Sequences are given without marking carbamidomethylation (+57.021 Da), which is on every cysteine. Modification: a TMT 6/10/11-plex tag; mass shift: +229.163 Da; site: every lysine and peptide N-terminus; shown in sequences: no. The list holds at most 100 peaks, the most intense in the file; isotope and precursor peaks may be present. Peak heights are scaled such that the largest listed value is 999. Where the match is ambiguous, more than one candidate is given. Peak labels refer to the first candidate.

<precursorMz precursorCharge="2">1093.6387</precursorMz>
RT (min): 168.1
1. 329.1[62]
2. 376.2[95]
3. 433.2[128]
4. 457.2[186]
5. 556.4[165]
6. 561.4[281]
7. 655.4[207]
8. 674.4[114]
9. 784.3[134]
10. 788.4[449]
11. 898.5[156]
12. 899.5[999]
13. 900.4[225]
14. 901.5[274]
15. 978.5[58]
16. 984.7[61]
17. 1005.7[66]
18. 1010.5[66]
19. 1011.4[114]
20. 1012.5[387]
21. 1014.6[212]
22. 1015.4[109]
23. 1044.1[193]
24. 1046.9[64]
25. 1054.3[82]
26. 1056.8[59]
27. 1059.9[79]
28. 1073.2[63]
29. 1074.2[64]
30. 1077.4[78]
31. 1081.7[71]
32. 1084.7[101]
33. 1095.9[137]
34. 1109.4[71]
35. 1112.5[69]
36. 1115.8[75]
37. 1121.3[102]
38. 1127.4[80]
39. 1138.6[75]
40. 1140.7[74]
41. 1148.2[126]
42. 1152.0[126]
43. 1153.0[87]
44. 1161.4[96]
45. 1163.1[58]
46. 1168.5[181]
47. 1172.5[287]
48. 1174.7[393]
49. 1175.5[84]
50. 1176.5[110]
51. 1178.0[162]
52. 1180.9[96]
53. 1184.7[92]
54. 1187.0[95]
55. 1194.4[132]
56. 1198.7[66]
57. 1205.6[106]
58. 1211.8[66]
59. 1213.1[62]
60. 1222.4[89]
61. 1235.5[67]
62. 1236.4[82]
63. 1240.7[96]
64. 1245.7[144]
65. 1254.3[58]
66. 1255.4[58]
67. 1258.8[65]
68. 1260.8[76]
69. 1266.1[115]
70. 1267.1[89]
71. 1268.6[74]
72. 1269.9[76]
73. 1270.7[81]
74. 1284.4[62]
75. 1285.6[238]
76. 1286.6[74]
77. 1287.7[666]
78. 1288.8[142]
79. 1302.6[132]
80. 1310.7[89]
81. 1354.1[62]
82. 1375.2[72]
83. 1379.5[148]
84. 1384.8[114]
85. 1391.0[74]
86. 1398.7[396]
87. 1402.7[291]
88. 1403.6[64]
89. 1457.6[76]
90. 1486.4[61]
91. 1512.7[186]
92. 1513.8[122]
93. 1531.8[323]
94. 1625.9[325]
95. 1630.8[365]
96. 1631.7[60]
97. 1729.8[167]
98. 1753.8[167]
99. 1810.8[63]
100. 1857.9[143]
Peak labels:
y1: 376.2
y2: 433.2
y3: 561.4
y4: 674.4
y5: 788.4
y6: 901.5
y7: 1014.6
y8: 1174.7
y9: 1287.7
y10: 1402.7
y11: 1531.8
y12: 1630.8
y13: 1729.8
y14: 1857.9
b1: 329.1
b2: 457.2
b3: 556.4
b4: 655.4
b5: 784.3
b6: 899.5
b7: 1012.5
b8: 1172.5
b9: 1285.6
b10: 1398.7
b11: 1512.7
b12: 1625.9
b13: 1753.8
b14: 1810.8
y9-17: 1270.7
y10-18: 1384.8
b9-17: 1268.6
precursor-18^2: 1084.7
b6 isotope: 900.4
y8 isotope: 1175.5
b9 isotope: 1286.6
y9 isotope: 1288.8
y10 isotope: 1403.6
y12 isotope: 1631.7
Leading candidate: VQVVEDICLLNIQGK
Probability: 0.99
Monoisotopic mass: 2185.2546 Da | Error: +3.8 ppm | Intensity explained: 61% | Backbone bonds with an ion: 14 of 14 | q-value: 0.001 | Species: Homo sapiens | Observed mass: 2185.263 Da

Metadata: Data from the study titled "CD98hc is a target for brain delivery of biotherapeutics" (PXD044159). This sample is of Homo sapiens origin. The digesting enzyme was trypsin. Spectra were recorded on Orbitrap Fusion using CID fragmentation. The fragment scans are low resolution (about ±0.5 m/z).